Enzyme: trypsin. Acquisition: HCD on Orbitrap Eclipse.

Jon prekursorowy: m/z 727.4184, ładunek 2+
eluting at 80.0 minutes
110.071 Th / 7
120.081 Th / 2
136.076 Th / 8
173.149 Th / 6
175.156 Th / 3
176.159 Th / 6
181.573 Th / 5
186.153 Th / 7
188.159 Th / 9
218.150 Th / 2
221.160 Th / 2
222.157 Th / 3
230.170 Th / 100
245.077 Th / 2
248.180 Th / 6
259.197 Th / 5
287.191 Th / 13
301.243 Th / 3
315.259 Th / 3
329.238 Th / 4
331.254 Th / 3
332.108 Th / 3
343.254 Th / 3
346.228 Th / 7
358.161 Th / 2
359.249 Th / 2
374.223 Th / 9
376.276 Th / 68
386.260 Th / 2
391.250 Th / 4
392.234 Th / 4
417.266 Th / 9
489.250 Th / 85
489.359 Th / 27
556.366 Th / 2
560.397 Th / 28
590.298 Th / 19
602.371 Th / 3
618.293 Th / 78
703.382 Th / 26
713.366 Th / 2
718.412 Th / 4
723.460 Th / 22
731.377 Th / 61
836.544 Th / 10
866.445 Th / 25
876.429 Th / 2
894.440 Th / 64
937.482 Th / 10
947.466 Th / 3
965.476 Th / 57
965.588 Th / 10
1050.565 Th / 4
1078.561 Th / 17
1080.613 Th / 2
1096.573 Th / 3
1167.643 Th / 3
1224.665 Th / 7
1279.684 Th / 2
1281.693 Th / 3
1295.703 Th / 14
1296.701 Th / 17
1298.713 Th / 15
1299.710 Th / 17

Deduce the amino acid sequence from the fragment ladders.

In neutral form, the 2+ precursor at m/z 727.4184 has a mass of 1452.822 Da.

y series, read from the C-terminus, starting from water plus a proton (19.018):
y1 376.276: +357.258 = K(+229.16)
y2 489.359: +113.083 = L/I
y3 560.397: +71.038 = A
y4 723.460: +163.063 = Y
y5 836.544: +113.084 = L/I
y6 965.588: +129.044 = E
y7 1080.613: +115.025 = D
y8 1167.643: +87.030 = S
End of the y ladder to MH+: 286.19 = G with the terminal +229.16

b ladder, read from the N-terminal end, beginning with a proton (1.007):
b1 287.191: +286.184 = G with the terminal +229.16
b2 374.223: +87.032 = S
b3 489.250: +115.027 = D
b4 618.293: +129.043 = E
b5 731.377: +113.084 = L/I
b6 894.440: +163.063 = Y
b7 965.476: +71.036 = A
b8 1078.561: +113.085 = L/I
End of the b ladder to MH+ - H2O: 357.26 = K(+229.16)

The peptide assignment is [TMT6plex]-GSDELYAIK[TMT6plex], for which the calculated mass is 1452.823 Da. Caveat: nothing in these steps tells L from I.

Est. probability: 0.99
Assigned peaks: 376.28 -> y1 | 489.36 -> y2 | 560.40 -> y3 | 723.46 -> y4 | 836.54 -> y5 | 965.59 -> y6 | 1080.61 -> y7 | 1167.64 -> y8 | 287.19 -> b1 | 374.22 -> b2 | 489.25 -> b3 | 618.29 -> b4 | 731.38 -> b5 | 894.44 -> b6 | 965.48 -> b7 | 1078.56 -> b8 | 359.25 -> y1-NH3 | 713.37 -> b5-H2O | 876.43 -> b6-H2O | 947.47 -> b7-H2O | 259.20 -> a1 | 346.23 -> a2 | 590.30 -> a4 | 703.38 -> a5 | 866.45 -> a6 | 937.48 -> a7 | 1050.57 -> a8 | 718.41 -> precursor-H2O^2 | 245.08 -> int DE | 332.11 -> int SDE | 358.16 -> int DEL | 136.08 -> Imm-Y | 230.17 -> whole tag